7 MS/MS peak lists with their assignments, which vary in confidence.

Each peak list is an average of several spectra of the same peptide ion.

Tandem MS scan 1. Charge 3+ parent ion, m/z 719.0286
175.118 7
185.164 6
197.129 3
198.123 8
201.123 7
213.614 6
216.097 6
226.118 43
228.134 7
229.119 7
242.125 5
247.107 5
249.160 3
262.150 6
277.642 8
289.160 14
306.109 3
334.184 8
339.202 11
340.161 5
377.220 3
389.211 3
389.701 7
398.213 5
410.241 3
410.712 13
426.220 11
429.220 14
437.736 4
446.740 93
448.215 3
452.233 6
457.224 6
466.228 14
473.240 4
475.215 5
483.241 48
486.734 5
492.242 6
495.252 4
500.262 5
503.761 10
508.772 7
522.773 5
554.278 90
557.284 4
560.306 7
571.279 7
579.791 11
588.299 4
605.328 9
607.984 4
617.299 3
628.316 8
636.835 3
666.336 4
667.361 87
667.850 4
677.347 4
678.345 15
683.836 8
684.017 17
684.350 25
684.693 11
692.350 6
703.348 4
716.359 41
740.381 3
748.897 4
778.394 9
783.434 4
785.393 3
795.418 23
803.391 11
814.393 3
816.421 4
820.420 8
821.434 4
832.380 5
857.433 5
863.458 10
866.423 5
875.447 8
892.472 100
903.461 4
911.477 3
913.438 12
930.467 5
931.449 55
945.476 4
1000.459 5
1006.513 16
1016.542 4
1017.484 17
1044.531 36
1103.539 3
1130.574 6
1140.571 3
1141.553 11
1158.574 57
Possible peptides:
  VEYMLQS[+57.0215]QINPQLAGHGGR	0.99
PTMs: carbamidomethylation on S7
Chemical formula: C92H147N29O29S
Monoisotopic mass: 2154.0640 Da
Bonds covered: 11 of 18
Taxon: Escherichia coli
Marked peaks: 175.118: y1, 289.160: y3, 426.220: y4, 213.614: y4²⁺, 483.241: y5, 242.125: y5²⁺, 554.278: y6, 277.642: y6²⁺, 667.361: y7, 334.184: y7²⁺, 795.418: y8, 398.213: y8²⁺, 892.472: y9, 446.740: y9²⁺, 1006.513: y10, 503.761: y10²⁺, 560.306: y11²⁺, 229.119: b2, 778.394: y8-NH3, 389.701: y8-NH3²⁺, 875.447: y9-NH3, 495.252: y10-NH3²⁺, 201.123: a2, 198.123: PQ-CO internal, 226.118: PQ internal, 228.134: IN internal, 339.202: PQL internal, 340.161: NPQ internal, 410.241: PQLA internal

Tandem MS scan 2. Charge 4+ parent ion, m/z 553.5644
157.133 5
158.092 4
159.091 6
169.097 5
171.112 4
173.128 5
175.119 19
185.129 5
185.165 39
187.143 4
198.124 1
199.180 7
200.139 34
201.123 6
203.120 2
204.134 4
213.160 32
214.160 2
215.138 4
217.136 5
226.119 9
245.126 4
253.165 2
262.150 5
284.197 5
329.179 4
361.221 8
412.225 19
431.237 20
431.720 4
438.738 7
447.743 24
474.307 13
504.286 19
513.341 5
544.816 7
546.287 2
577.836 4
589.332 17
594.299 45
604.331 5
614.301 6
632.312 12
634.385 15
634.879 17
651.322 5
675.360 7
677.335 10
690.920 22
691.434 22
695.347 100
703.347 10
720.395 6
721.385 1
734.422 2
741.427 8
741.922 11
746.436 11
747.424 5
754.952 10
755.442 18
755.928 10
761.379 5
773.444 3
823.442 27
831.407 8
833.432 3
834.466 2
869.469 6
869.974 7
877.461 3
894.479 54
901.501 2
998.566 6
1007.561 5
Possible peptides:
  TRWTSAQLLRPQALDLVSR	0.99
PTMs: none
Chemical formula: C97H163N31O28
Monoisotopic mass: 2210.2284 Da
Bonds covered: 14 of 18
Taxon: Escherichia coli
Marked peaks: 175.119: y1, 262.150: y2, 361.221: y3, 474.307: y4, 589.332: y5, 773.444: y7, 901.501: y8, 998.566: y9, 577.836: y10²⁺, 634.385: y11²⁺, 690.920: y12²⁺, 754.952: y13²⁺, 632.312: b5, 703.347: b6, 831.407: b7, 755.442: b13²⁺, 869.469: b15²⁺, 158.092: y1-NH3, 245.126: y2-NH3, 614.301: b5-H2O, 746.436: b13-H2O²⁺, 675.360: a6, 159.091: imm. W, 634.879: y11²⁺ isotope, 691.434: y12²⁺ isotope, 869.974: b15²⁺ isotope

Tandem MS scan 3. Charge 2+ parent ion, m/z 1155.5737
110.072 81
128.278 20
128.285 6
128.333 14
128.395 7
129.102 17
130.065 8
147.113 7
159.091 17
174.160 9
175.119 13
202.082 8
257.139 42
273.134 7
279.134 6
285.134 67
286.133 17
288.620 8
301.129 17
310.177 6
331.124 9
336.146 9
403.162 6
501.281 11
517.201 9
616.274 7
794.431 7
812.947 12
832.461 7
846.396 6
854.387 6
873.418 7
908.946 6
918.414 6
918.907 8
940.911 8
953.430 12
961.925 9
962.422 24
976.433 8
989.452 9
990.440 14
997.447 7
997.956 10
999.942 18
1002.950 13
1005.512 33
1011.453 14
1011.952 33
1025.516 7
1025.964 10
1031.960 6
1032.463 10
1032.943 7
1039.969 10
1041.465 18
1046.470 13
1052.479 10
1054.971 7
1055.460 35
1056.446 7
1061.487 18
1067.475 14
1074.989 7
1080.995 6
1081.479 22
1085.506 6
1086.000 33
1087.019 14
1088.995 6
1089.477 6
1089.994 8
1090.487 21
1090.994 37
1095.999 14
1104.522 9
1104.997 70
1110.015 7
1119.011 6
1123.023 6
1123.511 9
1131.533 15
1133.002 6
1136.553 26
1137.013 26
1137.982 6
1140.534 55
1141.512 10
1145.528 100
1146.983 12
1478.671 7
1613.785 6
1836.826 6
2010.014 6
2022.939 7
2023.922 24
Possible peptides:
  HYPSVLHSEDAIEGPLAFAEK	0.90
PTMs: none
Chemical formula: C105H156N26O33
Monoisotopic mass: 2309.1328 Da
Bonds covered: 6 of 20
Taxon: Escherichia coli
Marked peaks: 147.113: y1, 832.461: y8, 1613.785: y15, 2010.014: y19, 1005.512: y19²⁺, 301.129: b2, 1478.671: b13, 873.418: b16²⁺, 908.946: b17²⁺, 129.102: y1-H2O, 273.134: a2, 110.072: imm. H

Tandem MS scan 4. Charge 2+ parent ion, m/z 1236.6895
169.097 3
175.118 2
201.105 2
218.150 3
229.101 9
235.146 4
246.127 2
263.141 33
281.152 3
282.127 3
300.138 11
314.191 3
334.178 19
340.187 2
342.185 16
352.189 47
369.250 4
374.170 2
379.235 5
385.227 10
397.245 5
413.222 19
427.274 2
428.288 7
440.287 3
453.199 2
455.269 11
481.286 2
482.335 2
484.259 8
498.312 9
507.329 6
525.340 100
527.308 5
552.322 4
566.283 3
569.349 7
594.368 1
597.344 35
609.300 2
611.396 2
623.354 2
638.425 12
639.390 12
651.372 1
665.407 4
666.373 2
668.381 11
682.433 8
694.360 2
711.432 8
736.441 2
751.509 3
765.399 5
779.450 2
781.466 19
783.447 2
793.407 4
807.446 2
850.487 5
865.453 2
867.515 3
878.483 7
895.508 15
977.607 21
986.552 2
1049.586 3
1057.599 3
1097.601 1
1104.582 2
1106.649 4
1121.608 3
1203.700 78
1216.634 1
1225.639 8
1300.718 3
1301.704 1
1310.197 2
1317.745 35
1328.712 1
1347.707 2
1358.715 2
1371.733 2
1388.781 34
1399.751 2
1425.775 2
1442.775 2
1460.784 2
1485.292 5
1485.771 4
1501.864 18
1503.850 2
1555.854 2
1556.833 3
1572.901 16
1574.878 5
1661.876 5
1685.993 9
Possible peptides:
  M[+15.9949]ARAPMILALANPEPEILPPLAK	0.70
  MARAPM[+15.9949]ILALANPEPEILPPLAK	0.25
The doubt is over which residue is modified.
Taxon: Escherichia coli
Marked peaks for the leading candidate: 218.150: y2, 428.288: y4, 525.340: y5, 638.425: y6, 751.509: y7, 977.607: y9, 1106.649: y10, 1203.700: y11, 1317.745: y12, 1388.781: y13, 1501.864: y14, 1572.901: y15, 1685.993: y16, 1300.718: y12-NH3, 169.097: AP internal, 201.105: PM-CO internal, 229.101: PM internal, 300.138: APM internal, 340.187: PEI internal, 342.185: PMI internal, 369.250: LALA internal, 379.235: PPLA internal, 413.222: APMI internal, 453.199: PEPE internal, 455.269: PMIL internal, 566.283: PEPEI internal, 639.390: PMILAL internal, 1301.704: y12-NH3 isotope

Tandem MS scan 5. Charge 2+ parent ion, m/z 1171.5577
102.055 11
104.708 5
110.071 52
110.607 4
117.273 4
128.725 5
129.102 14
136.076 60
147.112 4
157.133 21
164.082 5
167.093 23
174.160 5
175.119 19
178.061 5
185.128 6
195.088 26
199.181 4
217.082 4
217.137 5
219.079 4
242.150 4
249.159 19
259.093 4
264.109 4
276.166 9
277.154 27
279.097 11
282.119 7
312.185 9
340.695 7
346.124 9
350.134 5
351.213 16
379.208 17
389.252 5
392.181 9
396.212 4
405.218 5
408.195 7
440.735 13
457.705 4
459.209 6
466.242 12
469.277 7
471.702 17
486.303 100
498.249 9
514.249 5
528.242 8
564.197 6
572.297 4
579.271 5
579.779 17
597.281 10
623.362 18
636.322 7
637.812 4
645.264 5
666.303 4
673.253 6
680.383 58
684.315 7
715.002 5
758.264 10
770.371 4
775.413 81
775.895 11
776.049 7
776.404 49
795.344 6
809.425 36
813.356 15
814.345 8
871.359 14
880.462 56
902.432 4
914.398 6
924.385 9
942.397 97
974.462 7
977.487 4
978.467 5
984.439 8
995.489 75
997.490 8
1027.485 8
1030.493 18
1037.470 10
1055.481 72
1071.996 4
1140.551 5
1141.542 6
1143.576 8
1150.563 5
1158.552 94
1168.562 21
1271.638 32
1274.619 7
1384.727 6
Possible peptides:
  AIGHSM[+15.9949]SEEIIYDAEGHPLTR	0.99
PTMs: oxidation on M6
Chemical formula: C100H156N28O35S
Monoisotopic mass: 2341.1009 Da
Bonds covered: 16 of 20
Taxon: Escherichia coli
Marked peaks: 175.119: y1, 276.166: y2, 389.252: y3, 486.303: y4, 623.362: y5, 680.383: y6, 809.425: y7, 880.462: y8, 995.489: y9, 1158.552: y10, 579.779: y10²⁺, 1271.638: y11, 636.322: y11²⁺, 1384.727: y12, 185.128: b2, 242.150: b3, 379.208: b4, 466.242: b5, 469.277: y4-NH3, 977.487: y9-H2O, 978.467: y9-NH3, 1140.551: y10-H2O, 157.133: a2, 351.213: a4, 167.093: GH-CO internal, 195.088: GH internal, 217.082: SE internal, 249.159: IY-CO internal, 259.093: EE internal, 264.109: GHS-H2O internal, 277.154: IY internal, 279.097: YD internal, 282.119: GHS internal, 346.124: SEE internal, 350.134: YDA internal, 392.181: IYD internal, 405.218: GHPL internal, 459.209: SEEI internal, 102.055: imm. E, 110.071: imm. H, 136.076: imm. Y, 1141.542: y10-H2O isotope

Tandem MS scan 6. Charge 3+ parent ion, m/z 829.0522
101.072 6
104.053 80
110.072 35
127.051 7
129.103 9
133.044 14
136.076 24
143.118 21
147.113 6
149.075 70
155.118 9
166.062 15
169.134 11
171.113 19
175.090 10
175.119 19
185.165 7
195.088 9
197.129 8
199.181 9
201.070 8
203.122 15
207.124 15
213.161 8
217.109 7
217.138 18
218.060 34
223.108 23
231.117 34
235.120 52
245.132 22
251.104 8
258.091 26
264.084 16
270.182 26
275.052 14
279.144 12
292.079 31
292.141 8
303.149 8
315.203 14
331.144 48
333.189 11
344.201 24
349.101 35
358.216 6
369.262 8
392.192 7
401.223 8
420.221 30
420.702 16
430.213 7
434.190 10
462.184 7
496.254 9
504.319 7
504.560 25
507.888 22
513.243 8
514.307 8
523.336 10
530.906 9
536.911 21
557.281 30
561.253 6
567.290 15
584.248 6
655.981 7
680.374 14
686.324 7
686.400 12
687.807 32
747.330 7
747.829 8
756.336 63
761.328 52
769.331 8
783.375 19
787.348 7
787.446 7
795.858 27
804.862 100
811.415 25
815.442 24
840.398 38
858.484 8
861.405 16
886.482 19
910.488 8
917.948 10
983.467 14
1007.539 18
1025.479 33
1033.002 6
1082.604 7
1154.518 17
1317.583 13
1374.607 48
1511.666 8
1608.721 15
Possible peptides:
  M[+15.9949]CGLVMLLPHGYEGQGPEHSSAR	0.60
  MCGLVM[+15.9949]LLPHGYEGQGPEHSSAR	0.40
The doubt is over which residue is modified.
Taxon: Escherichia coli
Marked peaks for the leading candidate: 175.119: y1, 333.189: y3, 420.221: y4, 557.281: y5, 279.144: y5²⁺, 686.324: y6, 783.375: y7, 392.192: y7²⁺, 840.398: y8, 420.702: y8²⁺, 1025.479: y10, 513.243: y10²⁺, 1154.518: y11, 1317.583: y12, 1374.607: y13, 687.807: y13²⁺, 1511.666: y14, 756.336: y14²⁺, 1608.721: y15, 804.862: y15²⁺, 861.405: y16²⁺, 917.948: y17²⁺, 983.467: y18²⁺, 1033.002: y19²⁺, 747.330: y14-H2O²⁺, 747.829: y14-NH3²⁺, 795.858: y15-H2O²⁺, 910.488: b9-CH4SO, 143.118: GL-CO internal, 171.113: GL internal, 185.165: LV-CO internal, 195.088: HG internal, 203.122: VM-CO internal, 207.124: PH-CO internal, 213.161: LV internal, 217.138: ML-CO internal, 231.117: VM internal, 235.120: PH internal, 245.132: ML internal, 270.182: GLV internal, 292.141: PHG internal, 344.201: LVM internal, 358.216: MLL internal, 401.223: GLVM internal, 584.248: PHGYE internal, 101.072: imm. Q, 104.053: imm. M, 110.072: imm. H, 136.076: imm. Y

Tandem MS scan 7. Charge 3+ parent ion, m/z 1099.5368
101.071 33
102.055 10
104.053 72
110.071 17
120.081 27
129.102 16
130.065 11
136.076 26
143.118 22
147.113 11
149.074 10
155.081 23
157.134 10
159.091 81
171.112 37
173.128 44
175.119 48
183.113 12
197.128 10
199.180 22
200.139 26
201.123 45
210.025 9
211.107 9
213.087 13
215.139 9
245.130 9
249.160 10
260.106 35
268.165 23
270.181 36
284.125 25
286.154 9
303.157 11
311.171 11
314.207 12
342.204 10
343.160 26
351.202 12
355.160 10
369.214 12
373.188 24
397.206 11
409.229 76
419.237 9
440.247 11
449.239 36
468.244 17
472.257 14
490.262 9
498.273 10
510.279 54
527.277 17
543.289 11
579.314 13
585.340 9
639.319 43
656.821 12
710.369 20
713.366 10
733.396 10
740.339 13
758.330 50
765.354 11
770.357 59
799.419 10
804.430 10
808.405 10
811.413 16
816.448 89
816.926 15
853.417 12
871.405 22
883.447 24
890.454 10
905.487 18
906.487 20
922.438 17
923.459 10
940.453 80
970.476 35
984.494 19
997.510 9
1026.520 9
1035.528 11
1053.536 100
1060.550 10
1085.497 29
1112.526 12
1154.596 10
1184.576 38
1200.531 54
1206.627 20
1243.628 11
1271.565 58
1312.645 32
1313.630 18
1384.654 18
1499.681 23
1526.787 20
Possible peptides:
  SLIAGHM[+15.9949]TEIM[+15.9949]QLLNLDLADDSLMETPHR	0.98
PTMs: oxidation on M7 and oxidation on M11
Chemical formula: C139H230N38O48S3
Monoisotopic mass: 3295.5887 Da
Bonds covered: 14 of 28
Taxon: Escherichia coli
Marked peaks: 175.119: y1, 409.229: y3, 510.279: y4, 639.319: y5, 770.357: y6, 883.447: y7, 970.476: y8, 1085.497: y9, 1200.531: y10, 1271.565: y11, 1384.654: y12, 1499.681: y13, 201.123: b2, 314.207: b3, 183.113: b2-H2O, 890.454: b16-H2O²⁺, 173.128: a2, 342.204: LDL internal, 343.160: NLD internal, 101.071: imm. Q, 102.055: imm. E, 104.053: imm. M, 110.071: imm. H

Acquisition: Material from Escherichia coli was analysed. The fragmentation method was HCD.